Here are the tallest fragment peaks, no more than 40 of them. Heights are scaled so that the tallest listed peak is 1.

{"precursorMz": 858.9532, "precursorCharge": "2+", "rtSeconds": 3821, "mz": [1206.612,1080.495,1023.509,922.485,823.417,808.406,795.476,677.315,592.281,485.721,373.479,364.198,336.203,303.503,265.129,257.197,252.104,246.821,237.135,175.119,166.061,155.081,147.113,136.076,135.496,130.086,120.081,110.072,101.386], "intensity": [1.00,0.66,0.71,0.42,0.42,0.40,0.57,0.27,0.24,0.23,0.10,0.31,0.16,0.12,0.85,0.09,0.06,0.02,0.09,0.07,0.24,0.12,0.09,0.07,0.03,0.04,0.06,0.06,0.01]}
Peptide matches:
1. [+27.9949]-HVVFGQVVEGYEVVK (fair, 80%)
Marked peaks:
m/z 110.07: Imm-H
m/z 120.08: Imm-F
m/z 130.09: y1-NH3+
m/z 136.08: Imm-Y
m/z 147.11: y1+
m/z 166.06: b1+
m/z 237.14: a2+
m/z 265.13: b2+
m/z 336.20: a3+
m/z 364.20: b3+
m/z 823.42: y7+
m/z 922.49: y8+

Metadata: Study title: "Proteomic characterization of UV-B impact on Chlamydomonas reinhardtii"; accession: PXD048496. The origin of the sample is Chlamydomonas reinhardtii. Recorded for this sample: material: cells, membrane-enriched pellet; treatment: control (UV-B blocked); time: 16 h; medium: High Salt Medium. Protease: trypsin. Spectrometer: Q Exactive HF.